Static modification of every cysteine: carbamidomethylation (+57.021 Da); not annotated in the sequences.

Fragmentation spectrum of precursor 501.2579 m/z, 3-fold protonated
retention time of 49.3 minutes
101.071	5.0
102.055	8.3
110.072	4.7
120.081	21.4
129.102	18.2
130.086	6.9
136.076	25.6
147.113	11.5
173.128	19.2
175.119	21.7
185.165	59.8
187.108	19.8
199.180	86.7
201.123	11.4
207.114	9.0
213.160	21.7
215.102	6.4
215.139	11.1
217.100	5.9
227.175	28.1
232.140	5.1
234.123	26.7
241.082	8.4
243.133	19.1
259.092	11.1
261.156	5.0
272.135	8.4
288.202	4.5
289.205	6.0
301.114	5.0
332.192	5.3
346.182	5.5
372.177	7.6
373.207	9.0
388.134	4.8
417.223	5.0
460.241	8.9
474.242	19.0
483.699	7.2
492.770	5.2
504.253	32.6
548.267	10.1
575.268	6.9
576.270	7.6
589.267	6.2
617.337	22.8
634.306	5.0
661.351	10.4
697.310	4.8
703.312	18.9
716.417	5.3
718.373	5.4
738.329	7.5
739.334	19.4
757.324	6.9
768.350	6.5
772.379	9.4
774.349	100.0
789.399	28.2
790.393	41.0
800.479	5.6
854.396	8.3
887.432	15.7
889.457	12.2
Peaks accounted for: imm. Q 101.071, a1 102.055, y1 175.119, y2-NH3 272.135, y3 417.223, y4 504.253, y5 617.337, b6-H2O 697.310, b7-H2O 768.350
First choice: EDQDKVAVLSQNR
Confidence: very likely
Molecular formula: C61H104N20O24; Calculated mass: 1500.7532 Da; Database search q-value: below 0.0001; Taxon: Homo sapiens; Neutral mass: 1500.752 Da; Residues whose order the peaks leave open: E1-V8, Q11-N12
Apparently also in the isolation window: NFYDSPEK/2 at m/z 500.22, with y1 147.113, y3 373.207, y4 460.241, y5 575.268, y6 738.329

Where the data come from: The biological material was derived from Homo sapiens. Conditions of this sample: material: brain tissue; clinical group: idiopathic Parkinson's disease. The digestion used trypsin. Acquisition: HCD on Q Exactive HF.